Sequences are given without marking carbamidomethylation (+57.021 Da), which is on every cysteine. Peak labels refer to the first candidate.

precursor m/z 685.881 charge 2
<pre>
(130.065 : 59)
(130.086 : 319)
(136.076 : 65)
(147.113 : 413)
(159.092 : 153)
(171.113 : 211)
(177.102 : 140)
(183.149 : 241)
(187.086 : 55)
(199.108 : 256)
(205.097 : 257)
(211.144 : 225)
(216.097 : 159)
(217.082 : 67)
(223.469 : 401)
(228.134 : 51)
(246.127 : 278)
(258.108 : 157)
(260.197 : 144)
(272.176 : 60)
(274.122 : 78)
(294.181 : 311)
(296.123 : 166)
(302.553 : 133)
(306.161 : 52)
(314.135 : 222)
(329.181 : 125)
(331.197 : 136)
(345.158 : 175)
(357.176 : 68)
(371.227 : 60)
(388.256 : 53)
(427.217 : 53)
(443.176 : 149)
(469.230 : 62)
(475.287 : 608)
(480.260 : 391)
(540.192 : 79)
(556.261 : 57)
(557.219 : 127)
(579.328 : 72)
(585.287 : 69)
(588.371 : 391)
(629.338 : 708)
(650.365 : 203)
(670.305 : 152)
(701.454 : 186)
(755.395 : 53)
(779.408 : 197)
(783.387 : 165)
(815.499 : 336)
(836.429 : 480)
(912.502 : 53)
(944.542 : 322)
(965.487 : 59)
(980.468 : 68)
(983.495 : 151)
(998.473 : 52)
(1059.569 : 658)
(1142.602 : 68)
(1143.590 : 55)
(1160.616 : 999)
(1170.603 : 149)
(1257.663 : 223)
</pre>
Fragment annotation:
  130.086 y1-17
  147.113 y1
  171.113 PT-28 internal
  183.149 a2
  199.108 PT internal
  211.144 b2
  216.097 SQ internal
  217.082 TD internal
  228.134 NL internal
  260.197 y2
  294.181 b3-18
  296.123 PTD-18 internal
  314.135 PTD internal
  329.181 LSQ internal
  357.176 ENL internal
  371.227 y3-17
  388.256 y3
  427.217 b4
  443.176 PTDE internal
  475.287 y4
  556.261 b5
  557.219 PTDEN internal
  588.371 y5
  629.338 y11^2
  670.305 b6
  701.454 y6
  755.395 a7
  783.387 b7
  815.499 y7
  944.542 y8
  965.487 b9-18
  983.495 b9
  1059.569 y9
  1142.602 y10-18
  1143.590 y10-17
  1160.616 y10
  1257.663 y11
Likeliest peptide: LPTDENLLSQIK [very high, 99%]
Molecular formula: C60H103N15O21
Monoisotopic mass: 1369.7453 Da
Matched intensity: 68%
Cleavages seen: 11 of 11
Taxon: Cajanus cajan
Observed mass: 1369.747 Da
Residues the ladder does not order: none

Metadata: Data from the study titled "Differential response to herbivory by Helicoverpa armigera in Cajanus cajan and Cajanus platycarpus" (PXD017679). The material is from Cajanus cajan. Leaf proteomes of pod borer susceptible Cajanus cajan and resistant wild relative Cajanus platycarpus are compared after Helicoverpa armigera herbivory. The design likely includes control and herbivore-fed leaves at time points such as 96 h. Conditions of this sample: material: leaf. Proteolytic enzyme: trypsin. The peptides were measured on Q Exactive HF.